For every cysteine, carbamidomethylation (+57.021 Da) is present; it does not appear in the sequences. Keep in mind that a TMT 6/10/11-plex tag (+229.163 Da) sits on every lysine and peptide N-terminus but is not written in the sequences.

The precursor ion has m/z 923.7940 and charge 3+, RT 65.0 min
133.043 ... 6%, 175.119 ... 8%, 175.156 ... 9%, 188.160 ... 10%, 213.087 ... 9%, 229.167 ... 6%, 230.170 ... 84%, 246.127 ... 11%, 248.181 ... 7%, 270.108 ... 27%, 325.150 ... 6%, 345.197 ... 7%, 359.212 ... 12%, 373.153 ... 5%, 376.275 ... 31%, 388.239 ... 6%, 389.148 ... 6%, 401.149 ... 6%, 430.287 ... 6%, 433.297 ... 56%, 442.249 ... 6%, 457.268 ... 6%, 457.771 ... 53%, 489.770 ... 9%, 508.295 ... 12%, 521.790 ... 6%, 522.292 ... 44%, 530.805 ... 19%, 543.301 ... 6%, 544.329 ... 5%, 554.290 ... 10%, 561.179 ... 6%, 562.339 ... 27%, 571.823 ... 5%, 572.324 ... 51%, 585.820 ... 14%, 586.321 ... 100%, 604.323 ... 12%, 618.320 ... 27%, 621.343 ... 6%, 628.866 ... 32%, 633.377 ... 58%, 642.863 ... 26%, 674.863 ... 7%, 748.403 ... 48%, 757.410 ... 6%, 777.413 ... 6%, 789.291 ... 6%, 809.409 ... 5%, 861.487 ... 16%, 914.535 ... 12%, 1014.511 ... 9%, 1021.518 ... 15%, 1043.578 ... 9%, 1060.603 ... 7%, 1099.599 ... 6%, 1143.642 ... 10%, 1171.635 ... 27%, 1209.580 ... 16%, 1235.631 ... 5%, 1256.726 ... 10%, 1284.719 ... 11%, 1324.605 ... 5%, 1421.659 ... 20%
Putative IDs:
- M(ox)EKDEQIPDGMCIDAEGK [99%]
Elemental formula: C107[13C]12H196N25[15N]3O40S3
Calculated monoisotopic mass: 2768.3639 Da
Mass error: -1.4 ppm
Share of listed intensity explained: 50%
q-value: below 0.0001
Protein's organism: Mus musculus
Interpreted peaks: whole tag (230.170) | y4 (633.377) | y2 (433.297) | y5 (748.403) | y1 (376.275) | b6-CH4SO (1171.635) | y3 (562.339) | b6(2+) (618.320) | int. PDG (270.108) | y11 (1421.659) | y6 (861.487) | y9 (1209.580) | y7 (1021.518) | b4-CH4SO (914.535) | b7-CH4SO (1284.719) | b5(2+) (554.290) | b4(2+) (489.770) | b5-CH4SO (1043.578) | b7(2+) (674.863) | int. PDGMC (561.179) | C(cam) immonium (133.043) | b2-CH4SO (442.249) | int. PDGM (401.149) | int. CID (389.148) | b10(2+) (809.409) | y3-H2O (544.329) | b6 (1235.631) | y10 (1324.605)

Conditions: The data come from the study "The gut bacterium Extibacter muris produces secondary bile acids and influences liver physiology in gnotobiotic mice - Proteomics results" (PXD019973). Organism: Mus musculus. Sample details: material: liver. Proteins were proteolysed with trypsin. The instrument was Q Exactive HF.